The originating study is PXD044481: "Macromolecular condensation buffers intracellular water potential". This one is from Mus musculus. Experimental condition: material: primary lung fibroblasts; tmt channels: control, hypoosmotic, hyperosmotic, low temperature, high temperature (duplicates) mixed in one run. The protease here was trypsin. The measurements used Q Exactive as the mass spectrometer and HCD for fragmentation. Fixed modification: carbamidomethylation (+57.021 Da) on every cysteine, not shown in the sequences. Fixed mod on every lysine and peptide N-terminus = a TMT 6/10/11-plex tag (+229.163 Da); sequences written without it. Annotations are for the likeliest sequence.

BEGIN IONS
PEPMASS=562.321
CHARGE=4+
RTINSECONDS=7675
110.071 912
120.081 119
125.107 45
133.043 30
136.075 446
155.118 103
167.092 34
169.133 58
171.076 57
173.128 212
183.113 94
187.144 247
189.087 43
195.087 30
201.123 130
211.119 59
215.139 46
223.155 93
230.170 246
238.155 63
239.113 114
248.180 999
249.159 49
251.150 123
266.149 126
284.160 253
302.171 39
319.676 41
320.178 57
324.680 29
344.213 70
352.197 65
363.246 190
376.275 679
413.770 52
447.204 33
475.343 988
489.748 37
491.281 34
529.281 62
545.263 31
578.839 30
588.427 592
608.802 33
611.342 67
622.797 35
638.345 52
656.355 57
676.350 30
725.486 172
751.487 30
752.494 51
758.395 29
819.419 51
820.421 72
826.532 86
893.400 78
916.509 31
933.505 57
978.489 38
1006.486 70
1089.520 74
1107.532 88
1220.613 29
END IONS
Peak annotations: 376.275 y1+ | 475.343 y2+ | 588.427 y3+ | 725.486 y4+ | 363.246 y4++ | 826.532 y5+ | 413.770 y5++ | 578.839 y8++ | 171.076 int. ST-H2O | 187.144 int. TL-CO | 189.087 int. ST | 211.119 int. TH-CO | 215.139 int. TL | 223.155 int. HL-CO | 239.113 int. TH | 251.150 int. HL | 284.160 int. STL-H2O | 302.171 int. STL | 352.197 int. LTH | 110.071 Imm-H | 120.081 Imm-F | 133.043 Imm-C(cam) | 230.170 cleaved tag
Sequence: LSTLPSDFCGLTHLVK - strong, 90%
PTMs: only the fixed ones; Formula: C96[13C]8H170N22[15N]2O28S; Bond coverage: 6 of 15; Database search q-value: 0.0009; Protein match: Leucine-rich repeat-containing protein 59 (Lrrc59, Q922Q8); Protein positions: 51-66; Taxon: Mus musculus; Residues the ladder does not order: L1-F8, C9-L11